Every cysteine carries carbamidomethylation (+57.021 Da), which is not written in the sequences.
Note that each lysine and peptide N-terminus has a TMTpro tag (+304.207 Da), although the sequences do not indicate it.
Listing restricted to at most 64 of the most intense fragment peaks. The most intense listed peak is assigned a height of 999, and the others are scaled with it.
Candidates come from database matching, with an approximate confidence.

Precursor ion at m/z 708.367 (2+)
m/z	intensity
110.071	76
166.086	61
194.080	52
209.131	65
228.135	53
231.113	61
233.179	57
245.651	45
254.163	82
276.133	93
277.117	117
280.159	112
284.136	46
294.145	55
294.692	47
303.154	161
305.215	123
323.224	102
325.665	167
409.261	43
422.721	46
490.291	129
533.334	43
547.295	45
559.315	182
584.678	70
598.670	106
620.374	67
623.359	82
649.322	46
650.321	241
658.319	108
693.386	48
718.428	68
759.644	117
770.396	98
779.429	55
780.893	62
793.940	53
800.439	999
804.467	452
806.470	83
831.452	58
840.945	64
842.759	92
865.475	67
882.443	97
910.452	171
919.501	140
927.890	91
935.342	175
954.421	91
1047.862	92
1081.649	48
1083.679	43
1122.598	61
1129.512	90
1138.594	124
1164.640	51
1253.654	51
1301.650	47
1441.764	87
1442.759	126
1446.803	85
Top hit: ANCPYIVQF
P(correct): 75%
Other contenders: other [25%]
Explained peaks:
* 650.321 = b3+
* 910.452 = b5+
* 490.291 = b2+
* 305.215 = whole tag
* 277.117 = y2-NH3+
* 882.443 = a5+
* 276.133 = y2-H2O+
* 1122.598 = b7+
* 166.086 = y1+
* 294.145 = y2+

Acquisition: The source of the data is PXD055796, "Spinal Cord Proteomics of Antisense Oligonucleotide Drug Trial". The analysed material came from Homo sapiens. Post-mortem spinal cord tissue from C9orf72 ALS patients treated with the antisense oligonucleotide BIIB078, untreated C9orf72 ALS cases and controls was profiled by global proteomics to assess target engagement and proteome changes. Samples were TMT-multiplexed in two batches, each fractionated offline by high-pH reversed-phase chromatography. Recorded for this sample: run type: fraction series; material: spinal cord tissue; extract: high-pH reversed-phase peptide fraction; fraction: 86. Proteins were subjected to digestion with trypsin. Fragmentation: HCD; instrument: Orbitrap Astral.